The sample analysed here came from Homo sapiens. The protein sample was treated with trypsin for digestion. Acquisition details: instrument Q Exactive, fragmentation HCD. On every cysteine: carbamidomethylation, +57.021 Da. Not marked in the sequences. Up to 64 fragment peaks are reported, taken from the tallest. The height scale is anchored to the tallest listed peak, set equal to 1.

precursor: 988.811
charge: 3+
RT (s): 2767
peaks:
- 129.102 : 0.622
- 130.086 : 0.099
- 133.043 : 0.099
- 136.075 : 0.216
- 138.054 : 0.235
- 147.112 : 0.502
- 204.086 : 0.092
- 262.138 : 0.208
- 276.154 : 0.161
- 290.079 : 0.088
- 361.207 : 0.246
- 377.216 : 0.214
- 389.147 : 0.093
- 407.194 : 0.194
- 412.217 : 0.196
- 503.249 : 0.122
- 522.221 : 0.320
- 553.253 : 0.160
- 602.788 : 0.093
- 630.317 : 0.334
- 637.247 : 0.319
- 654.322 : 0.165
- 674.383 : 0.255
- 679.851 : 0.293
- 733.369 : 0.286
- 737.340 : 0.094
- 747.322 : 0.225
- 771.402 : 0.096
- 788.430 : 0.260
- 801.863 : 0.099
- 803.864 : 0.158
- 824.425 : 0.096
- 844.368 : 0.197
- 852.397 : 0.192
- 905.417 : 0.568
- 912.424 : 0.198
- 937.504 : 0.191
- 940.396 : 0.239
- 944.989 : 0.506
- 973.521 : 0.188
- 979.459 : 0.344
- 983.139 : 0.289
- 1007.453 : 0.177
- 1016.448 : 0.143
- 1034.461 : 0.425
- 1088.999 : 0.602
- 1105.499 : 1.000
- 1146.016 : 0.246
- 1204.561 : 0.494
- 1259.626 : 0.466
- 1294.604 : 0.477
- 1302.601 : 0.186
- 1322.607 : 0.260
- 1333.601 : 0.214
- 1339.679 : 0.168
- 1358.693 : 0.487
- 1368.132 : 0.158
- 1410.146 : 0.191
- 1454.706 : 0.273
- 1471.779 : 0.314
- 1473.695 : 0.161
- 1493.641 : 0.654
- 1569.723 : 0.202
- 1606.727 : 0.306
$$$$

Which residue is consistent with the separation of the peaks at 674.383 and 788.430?
The match is asparagine (N): gap 114.047, residue mass 114.043.

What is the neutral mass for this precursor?
Take the m/z, subtract 1.00728, multiply what remains by 3, and you get 2963.411 Da.

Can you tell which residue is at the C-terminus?
Lysine, K.

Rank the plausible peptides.
KTFPTVNPSTGEVICQ[+0.9840]VAEGDKEDVDK
ID confidence: 99%

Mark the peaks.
{"147.112": "y1", "262.138": "y2", "361.207": "y3", "733.369": "y6", "905.417": "y8", "1034.461": "y9", "1105.499": "y10", "553.253": "y10 2+", "1204.561": "y11", "602.788": "y11 2+", "1333.601": "y12", "1493.641": "y13", "747.322": "y13 2+", "1606.727": "y14", "803.864": "y14 2+", "1088.999": "y20 2+", "1146.016": "y21 2+", "1294.604": "y24 2+", "1368.132": "y25 2+", "912.424": "y25 3+", "377.216": "b3", "674.383": "b6", "788.430": "b7", "1259.626": "b12", "630.317": "b12 2+", "1358.693": "b13", "679.851": "b13 2+", "1471.779": "b14", "1302.601": "b24 2+", "129.102": "y1-H2O", "130.086": "y1-NH3", "1016.448": "y9-H2O", "1410.146": "y26-NH3 2+", "771.402": "b7-NH3", "983.139": "precursor-NH3 3+", "290.079": "int(CQ[+0.9840])", "389.147": "int(CQ[+0.9840]V)", "412.217": "int(PTVN)", "133.043": "imm(C(cam))"}